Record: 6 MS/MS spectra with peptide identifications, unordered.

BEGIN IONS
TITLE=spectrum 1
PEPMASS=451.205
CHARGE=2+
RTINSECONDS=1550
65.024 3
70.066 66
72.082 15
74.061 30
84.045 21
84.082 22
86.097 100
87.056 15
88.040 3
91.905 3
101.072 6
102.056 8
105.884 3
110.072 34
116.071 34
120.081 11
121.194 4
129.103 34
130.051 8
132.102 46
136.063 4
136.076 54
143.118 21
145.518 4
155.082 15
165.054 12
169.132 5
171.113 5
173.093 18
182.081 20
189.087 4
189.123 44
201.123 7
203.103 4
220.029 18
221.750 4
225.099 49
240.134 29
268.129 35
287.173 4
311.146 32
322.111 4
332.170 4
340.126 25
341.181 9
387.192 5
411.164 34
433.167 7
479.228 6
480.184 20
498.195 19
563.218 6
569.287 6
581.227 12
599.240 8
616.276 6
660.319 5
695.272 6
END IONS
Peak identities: 132.102 = y1 +L, 189.123 = y2 +G, 225.099 = b2 +SH, 340.126 = b3 +D, 411.164 = b4 +A, 498.195 = b5 +S, 599.240 = b6 +T, 171.113 = y2-H2O, 387.192 = y4-NH3, 480.184 = b5-H2O, 581.227 = b6-H2O, 695.272 = b7-H2O, 74.061 = imm. T, 86.097 = imm. L/I, 87.056 = imm. N, 88.040 = imm. D, 110.072 = imm. H
Proposed sequence: SHDASTNGL
Confidence in the match: 0.99
Mods: none
Theoretical neutral mass: 900.3937 Da
Share of listed intensity explained: 44%
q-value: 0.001
Order not fixed by the main ion series: S1-H2

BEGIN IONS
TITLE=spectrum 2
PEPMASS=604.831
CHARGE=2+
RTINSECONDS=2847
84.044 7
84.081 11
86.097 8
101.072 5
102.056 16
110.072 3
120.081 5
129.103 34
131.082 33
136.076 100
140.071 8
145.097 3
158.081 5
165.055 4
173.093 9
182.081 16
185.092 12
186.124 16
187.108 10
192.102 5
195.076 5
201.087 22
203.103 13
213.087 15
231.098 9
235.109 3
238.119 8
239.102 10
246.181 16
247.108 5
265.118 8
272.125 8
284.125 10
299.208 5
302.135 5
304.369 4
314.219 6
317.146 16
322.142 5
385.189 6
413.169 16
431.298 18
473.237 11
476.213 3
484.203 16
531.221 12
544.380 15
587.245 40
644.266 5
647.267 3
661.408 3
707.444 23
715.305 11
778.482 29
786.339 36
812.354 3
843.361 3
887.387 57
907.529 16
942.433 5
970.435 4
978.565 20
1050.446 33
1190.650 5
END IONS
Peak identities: 246.181 = y2 +KV, 431.298 = y4 +GK, 544.380 = y5 +L, 707.444 = y6 +Y, 778.482 = y7 +A, 907.529 = y8 +E, 978.565 = y9 +A, 231.098 = b2 +ET, 302.135 = b3 +A, 213.087 = b2-H2O, 284.125 = b3-H2O, 413.169 = b4-H2O, 484.203 = b5-H2O, 647.267 = b6-H2O, 473.237 = b9-H2O++, 102.056 = a1, 203.103 = a2, 145.097 = int(TA-CO), 173.093 = int(TA), 186.124 = int(GK), 201.087 = int(AE), 235.109 = int(AY), 272.125 = int(AEA), 299.208 = int(LGK), 314.219 = int(GKK), 84.044 = imm. E-H2O, 84.081 = imm. K-NH3, 86.097 = imm. L/I, 136.076 = imm. Y
Proposed sequence: ETAEAYLGKKV
Confidence in the match: 0.99
Mods: none
Theoretical neutral mass: 1207.6449 Da
Share of listed intensity explained: 51%
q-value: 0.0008
Order not fixed by the main ion series: E1-T2, G8-K9, K10-V11

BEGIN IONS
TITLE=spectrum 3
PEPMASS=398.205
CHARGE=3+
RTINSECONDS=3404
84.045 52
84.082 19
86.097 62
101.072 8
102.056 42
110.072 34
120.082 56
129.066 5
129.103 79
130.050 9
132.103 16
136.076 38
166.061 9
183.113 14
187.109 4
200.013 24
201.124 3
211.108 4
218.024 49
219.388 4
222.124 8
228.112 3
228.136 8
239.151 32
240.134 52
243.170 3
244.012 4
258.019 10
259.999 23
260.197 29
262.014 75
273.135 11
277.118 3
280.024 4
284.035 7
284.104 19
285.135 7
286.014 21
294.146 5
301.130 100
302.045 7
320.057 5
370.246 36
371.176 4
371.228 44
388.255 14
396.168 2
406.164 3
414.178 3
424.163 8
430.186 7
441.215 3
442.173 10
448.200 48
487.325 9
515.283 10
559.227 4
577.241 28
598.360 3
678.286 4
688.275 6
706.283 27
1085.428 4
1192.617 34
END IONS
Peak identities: 132.103 = y1 +L, 260.197 = y2 +K, 388.255 = y3 +Q, 487.325 = y4 +V, 301.130 = b2 +YH, 448.200 = b3 +F, 577.241 = b4 +E, 706.283 = b5 +E, 243.170 = y2-NH3, 370.246 = y3-H2O, 371.228 = y3-NH3, 598.360 = y5-H2O, 430.186 = b3-H2O, 559.227 = b4-H2O, 688.275 = b5-H2O, 273.135 = a2, 678.286 = a5, 228.136 = int(VQ), 277.118 = int(FE), 285.135 = int(HF), 396.168 = int(HFE-H2O), 406.164 = int(FEE), 414.178 = int(HFE), 84.045 = imm. E-H2O, 84.082 = imm. K-NH3, 86.097 = imm. L/I, 101.072 = imm. Q, 102.056 = imm. E, 110.072 = imm. H, 120.082 = imm. F, 136.076 = imm. Y
Proposed sequence: YHFEEVQKL
Confidence in the match: 0.99
Mods: none
Theoretical neutral mass: 1191.5924 Da
Share of listed intensity explained: 57%
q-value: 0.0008
Order not fixed by the main ion series: Y1-H2

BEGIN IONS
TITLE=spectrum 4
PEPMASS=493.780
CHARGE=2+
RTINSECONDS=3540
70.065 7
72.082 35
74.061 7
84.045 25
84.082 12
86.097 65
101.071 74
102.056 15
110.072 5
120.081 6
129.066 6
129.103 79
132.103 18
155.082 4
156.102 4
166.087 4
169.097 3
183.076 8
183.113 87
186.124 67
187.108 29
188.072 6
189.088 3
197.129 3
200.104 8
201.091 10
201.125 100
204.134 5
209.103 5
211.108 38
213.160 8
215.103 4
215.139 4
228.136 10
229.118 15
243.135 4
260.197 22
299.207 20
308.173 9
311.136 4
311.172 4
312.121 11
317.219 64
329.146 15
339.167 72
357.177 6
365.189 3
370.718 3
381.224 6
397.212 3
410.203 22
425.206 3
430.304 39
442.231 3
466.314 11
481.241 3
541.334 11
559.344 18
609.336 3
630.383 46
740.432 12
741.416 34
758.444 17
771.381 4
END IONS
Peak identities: 132.103 = y1 +L, 260.197 = y2 +K, 317.219 = y3 +G, 430.304 = y4 +I, 559.344 = y5 +E, 630.383 = y6 +A, 758.444 = y7 +Q, 229.118 = b2 +EV, 357.177 = b3 +Q, 299.207 = y3-H2O, 541.334 = y5-H2O, 740.432 = y7-H2O, 741.416 = y7-NH3, 370.718 = y7-H2O++, 211.108 = b2-H2O, 339.167 = b3-H2O, 410.203 = b4-H2O, 102.056 = a1, 201.125 = a2, 186.124 = int(GK), 200.104 = int(QA), 215.139 = int(EI-CO), 228.136 = int(VQ), 243.135 = int(EI), 311.136 = int(QAE-H2O), 329.146 = int(QAE), 442.231 = int(QAEI), 72.082 = imm. V, 84.045 = imm. E-H2O, 84.082 = imm. K-NH3, 86.097 = imm. L/I, 101.071 = imm. Q
Proposed sequence: EVQAEIGKL
Confidence in the match: 0.99
Mods: none
Theoretical neutral mass: 985.5444 Da
Share of listed intensity explained: 72%
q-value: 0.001
Order not fixed by the main ion series: E1-V2

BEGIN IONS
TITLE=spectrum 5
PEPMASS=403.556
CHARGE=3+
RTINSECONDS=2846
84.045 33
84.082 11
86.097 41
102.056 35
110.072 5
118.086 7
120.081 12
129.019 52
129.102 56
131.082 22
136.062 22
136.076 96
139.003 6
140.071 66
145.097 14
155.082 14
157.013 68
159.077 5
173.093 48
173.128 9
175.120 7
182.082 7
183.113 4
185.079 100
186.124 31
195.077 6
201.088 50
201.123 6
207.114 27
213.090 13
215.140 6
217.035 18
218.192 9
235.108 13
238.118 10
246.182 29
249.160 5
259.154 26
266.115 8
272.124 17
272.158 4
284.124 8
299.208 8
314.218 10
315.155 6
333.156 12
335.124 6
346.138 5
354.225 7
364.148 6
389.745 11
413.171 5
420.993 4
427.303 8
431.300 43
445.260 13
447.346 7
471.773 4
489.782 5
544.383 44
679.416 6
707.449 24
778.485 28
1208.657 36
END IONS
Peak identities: 118.086 = y1 +V, 246.182 = y2 +K, 431.300 = y4 +GK, 544.383 = y5 +L, 707.449 = y6 +Y, 354.225 = y6++, 778.485 = y7 +A, 389.745 = y7++, 489.782 = y9++ +AE, 445.260 = y8-H2O++, 213.090 = b2-H2O, 284.124 = b3-H2O, 413.171 = b4-H2O, 102.056 = a1, 1208.657 = p, 272.124 = int(AEA), 299.208 = int(LGK), 314.218 = int(GKK), 427.303 = int(LGKK), 84.045 = imm. E-H2O, 84.082 = imm. K-NH3, 86.097 = imm. L/I, 136.076 = imm. Y
Proposed sequence: ETAEAYLGKKV
Confidence in the match: 0.99
Mods: none
Theoretical neutral mass: 1207.6449 Da
Share of listed intensity explained: 40%
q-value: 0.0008
Order not fixed by the main ion series: E1-T2, A3-E4, G8-K9

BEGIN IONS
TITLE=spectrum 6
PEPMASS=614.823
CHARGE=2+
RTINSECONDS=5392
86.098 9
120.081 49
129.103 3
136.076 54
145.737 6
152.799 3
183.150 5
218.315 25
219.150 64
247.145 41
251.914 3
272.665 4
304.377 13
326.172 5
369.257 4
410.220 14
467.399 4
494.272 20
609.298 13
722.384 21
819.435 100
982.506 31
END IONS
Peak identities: 494.272 = y4, 609.298 = y5 +D, 722.384 = y6 +L, 819.435 = y7 +P, 410.220 = y7++, 982.506 = y8 +Y, 247.145 = b2 +FV, 219.150 = a2, 326.172 = int(PLD), 86.098 = imm. L/I, 120.081 = imm. F, 136.076 = imm. Y
Proposed sequence: FVYPLDFART
Confidence in the match: 0.98
Mods: none
Theoretical neutral mass: 1227.6288 Da
Share of listed intensity explained: 86%
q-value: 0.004
Order not fixed by the main ion series: F1-V2, F7-T10

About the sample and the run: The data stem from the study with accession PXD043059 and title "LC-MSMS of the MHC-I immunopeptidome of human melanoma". Species of origin: Homo sapiens. Peptides analyzed as is, no protease digest. Acquisition instrument: orbitrap.